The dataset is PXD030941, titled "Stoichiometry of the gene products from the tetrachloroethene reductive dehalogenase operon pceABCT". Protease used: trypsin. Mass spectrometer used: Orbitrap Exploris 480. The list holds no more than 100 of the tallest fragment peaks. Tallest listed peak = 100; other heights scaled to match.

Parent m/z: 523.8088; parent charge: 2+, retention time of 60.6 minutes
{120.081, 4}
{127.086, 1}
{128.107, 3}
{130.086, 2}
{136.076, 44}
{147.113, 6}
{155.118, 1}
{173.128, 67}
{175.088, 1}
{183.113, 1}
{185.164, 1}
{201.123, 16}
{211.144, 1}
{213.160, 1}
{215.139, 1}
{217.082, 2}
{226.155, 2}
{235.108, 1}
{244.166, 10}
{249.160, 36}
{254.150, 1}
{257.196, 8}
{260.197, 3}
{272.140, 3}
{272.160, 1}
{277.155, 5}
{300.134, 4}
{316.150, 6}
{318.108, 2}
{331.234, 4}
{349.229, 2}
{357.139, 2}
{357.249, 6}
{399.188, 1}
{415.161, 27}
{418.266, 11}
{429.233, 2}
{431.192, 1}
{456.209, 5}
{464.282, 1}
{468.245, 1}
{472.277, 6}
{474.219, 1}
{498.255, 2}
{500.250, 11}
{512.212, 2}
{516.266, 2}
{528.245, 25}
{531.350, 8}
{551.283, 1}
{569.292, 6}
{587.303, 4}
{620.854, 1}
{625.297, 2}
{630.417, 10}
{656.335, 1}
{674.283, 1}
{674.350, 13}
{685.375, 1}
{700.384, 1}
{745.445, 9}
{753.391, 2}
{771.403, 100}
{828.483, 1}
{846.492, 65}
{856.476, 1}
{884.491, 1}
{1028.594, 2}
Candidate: TVTDVISALK
Confidence in the match: confident
Modifications: none | Calculated mass: 1045.6019 Da | Share of listed intensity explained: 38% | Cleavages seen: 8 of 9 | Precursor neutral mass: 1045.603 Da | Residues whose order the peaks leave open: T1-V2
Peak annotations:
130.086 → y1-NH3
147.113 → y1
173.128 → a2
183.113 → b2-H2O
201.123 → b2
254.150 → internal ISA-H2O
260.197 → y2
272.160 → internal ISA
316.150 → internal VTD
331.234 → y3
399.188 → b4-H2O
418.266 → y4
429.233 → internal TDVI
464.282 → y9-H2O^2+
498.255 → b5-H2O
516.266 → b5
531.350 → y5
630.417 → y6
745.445 → y7
828.483 → y8-H2O
846.492 → y8